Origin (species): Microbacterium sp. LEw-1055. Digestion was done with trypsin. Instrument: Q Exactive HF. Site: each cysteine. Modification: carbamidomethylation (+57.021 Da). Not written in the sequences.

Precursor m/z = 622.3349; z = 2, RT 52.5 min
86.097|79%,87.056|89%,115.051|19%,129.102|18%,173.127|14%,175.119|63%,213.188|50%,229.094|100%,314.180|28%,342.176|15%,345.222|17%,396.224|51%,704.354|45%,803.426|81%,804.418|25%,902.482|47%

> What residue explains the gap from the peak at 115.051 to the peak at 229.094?
The residue matching the gap of 114.043 is asparagine (N), residue mass 114.043.

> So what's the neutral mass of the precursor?
Multiplying (m/z − 1.00728) by 2 gives a neutral mass of 1242.655 Da.

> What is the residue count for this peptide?
Peptide length = 12 residues.

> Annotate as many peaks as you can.
- 175.119: y1
- 345.222: y3
- 704.354: y6
- 803.426: y7
- 902.482: y8
- 115.051: b2
- 229.094: b3
- 342.176: b4
- 87.056: a2
- 314.180: a4
- 86.097: imm. L/I

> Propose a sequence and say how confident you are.
GGNLVVTEEGIR
Conf.: almost certain

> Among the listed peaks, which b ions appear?
b2, b3 and b4.

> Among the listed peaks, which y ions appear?
y1, y3, y6, y7 and y8.

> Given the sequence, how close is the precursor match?
Calc. m/z 622.3357, error -1.3 ppm.

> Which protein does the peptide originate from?
Isoleucine--tRNA ligase (ileS, A0A4Y3QMR3, Microbacterium testaceum), residues 713 to 724.